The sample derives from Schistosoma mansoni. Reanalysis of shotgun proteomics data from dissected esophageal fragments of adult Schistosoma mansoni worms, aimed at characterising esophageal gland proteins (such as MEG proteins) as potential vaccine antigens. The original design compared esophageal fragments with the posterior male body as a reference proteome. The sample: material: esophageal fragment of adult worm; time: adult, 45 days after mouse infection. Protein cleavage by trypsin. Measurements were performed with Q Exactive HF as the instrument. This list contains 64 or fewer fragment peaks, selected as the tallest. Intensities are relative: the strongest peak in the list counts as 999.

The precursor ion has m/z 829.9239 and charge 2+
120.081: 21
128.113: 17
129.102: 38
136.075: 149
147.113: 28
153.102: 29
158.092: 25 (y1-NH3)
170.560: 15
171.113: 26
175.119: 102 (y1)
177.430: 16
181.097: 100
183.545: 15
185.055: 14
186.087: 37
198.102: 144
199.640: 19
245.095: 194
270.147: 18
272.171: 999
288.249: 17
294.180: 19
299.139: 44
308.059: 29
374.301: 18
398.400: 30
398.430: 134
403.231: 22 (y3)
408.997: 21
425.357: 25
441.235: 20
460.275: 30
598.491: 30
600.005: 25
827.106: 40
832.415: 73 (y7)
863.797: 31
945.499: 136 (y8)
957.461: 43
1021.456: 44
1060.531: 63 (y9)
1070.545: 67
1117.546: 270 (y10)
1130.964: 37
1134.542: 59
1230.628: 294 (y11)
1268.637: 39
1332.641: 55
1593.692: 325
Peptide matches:
1. LAPM(ox)IGDLNSVEEVR: very strong, 99%
PTMs: oxidation on M4; Molecular formula: C70H119N19O25S; Precursor error: -0.8 ppm; Bond coverage: 7 of 14; Neutral mass: 1657.833 Da